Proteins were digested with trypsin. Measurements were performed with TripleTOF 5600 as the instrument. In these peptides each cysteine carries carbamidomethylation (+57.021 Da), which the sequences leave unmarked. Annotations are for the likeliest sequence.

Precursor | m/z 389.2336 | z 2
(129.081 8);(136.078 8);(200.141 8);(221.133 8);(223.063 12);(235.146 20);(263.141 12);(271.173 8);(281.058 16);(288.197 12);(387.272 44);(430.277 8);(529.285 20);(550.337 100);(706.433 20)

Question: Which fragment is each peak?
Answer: {"y2": 288.197, "y3": 387.272, "y4": 550.337, "y6": 706.433, "y2-NH3": 271.173, "a3": 200.141, "int(VY-CO)": 235.146, "int(VY)": 263.141, "Y immonium": 136.078}

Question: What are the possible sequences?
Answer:
- AGVYVLR (confident)

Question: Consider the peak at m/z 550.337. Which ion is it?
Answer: m/z 550.337 = y4; the last 4 residues (YVLR), charge 1+.